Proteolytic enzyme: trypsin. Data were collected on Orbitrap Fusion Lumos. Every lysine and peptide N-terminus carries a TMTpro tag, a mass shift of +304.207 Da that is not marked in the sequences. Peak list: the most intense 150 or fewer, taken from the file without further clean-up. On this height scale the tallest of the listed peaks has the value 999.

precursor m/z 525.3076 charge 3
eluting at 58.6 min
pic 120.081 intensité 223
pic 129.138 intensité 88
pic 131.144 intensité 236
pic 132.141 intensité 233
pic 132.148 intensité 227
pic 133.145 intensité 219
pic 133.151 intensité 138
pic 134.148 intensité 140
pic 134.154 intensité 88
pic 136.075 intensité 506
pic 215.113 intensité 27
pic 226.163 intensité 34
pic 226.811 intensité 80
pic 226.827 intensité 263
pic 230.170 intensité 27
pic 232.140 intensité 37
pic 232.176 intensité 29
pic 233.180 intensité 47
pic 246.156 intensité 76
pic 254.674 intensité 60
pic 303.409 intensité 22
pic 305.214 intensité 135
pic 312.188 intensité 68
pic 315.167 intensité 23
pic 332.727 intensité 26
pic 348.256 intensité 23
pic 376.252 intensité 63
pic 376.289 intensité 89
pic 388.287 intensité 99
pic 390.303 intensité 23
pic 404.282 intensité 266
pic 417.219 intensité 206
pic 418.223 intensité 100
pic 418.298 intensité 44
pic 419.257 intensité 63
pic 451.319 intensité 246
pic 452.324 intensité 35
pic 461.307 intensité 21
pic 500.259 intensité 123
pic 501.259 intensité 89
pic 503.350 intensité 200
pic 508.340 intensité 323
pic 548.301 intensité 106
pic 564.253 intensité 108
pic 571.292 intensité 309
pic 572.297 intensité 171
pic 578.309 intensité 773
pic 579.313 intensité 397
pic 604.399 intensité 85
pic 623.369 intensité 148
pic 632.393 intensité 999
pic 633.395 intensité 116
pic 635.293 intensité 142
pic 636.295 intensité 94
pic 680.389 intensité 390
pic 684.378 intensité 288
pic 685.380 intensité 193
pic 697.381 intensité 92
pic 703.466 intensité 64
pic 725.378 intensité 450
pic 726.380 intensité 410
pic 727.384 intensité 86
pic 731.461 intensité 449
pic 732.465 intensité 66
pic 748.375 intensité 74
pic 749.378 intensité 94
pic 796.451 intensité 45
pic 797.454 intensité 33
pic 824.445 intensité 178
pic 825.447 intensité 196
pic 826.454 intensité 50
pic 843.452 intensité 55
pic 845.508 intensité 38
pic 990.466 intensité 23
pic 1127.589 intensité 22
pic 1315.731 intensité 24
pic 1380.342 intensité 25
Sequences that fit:
  VVEVYGN[Deamidated]GK: 0.99
Modified residues: deamidation on N7
Formula: C59[13C]14H118N12[15N]4O21
Precursor mass error: +0.1 ppm
Protein match: Bdellovibrio beta-sandwich domain-containing protein (Bd1044, Q6MP24)
Location: 218-226
Fragment matches: 451.319 y1, 226.163 y1^2, 508.340 y2, 254.674 y2^2, 623.369 y3, 312.188 y3^2, 680.389 y4, 843.452 y5, 404.282 b1, 503.350 b2, 632.393 b3, 731.461 b4, 376.289 a1, 604.399 a3, 703.466 a4, 136.075 imm Y, 305.214 whole tag, 129.138 reporter, 131.144 reporter, 132.141 reporter, 132.148 reporter, 133.145 reporter, 133.151 reporter, 134.148 reporter, 134.154 reporter, 452.324 y1 M+1, 633.395 b3 M+1, 732.465 b4 M+1